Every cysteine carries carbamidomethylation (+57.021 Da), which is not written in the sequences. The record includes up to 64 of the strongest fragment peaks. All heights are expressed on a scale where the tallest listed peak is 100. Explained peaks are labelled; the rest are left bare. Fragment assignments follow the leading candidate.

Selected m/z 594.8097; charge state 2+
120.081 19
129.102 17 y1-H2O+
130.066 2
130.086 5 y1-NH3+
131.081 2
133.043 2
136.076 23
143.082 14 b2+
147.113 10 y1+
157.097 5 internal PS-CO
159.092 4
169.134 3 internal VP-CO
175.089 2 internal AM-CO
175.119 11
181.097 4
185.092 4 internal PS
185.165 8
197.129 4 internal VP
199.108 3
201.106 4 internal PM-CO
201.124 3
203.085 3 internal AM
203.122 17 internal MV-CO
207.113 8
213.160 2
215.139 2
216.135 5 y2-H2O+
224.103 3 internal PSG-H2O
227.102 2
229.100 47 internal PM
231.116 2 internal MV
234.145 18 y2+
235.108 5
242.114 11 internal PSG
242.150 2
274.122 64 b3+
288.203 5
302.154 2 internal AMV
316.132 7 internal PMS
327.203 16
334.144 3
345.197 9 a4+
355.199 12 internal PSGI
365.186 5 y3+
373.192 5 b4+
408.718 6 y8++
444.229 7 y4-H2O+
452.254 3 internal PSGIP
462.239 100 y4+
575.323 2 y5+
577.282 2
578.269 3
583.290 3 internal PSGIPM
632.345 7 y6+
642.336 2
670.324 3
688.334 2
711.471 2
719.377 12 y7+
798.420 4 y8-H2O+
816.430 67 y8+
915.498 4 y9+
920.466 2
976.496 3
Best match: AAMVPSGIPMSK
Reliability: firm
PTMs: none
Molecular formula: C51H89N13O15S2
Calculated monoisotopic mass: 1187.6043 Da
Mass error: +0.5 ppm
Share of listed intensity explained: 77%
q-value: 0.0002
Order taken from the database: none

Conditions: Protease used: trypsin. Instrument used: Q Exactive HF. Fragmentation used: HCD.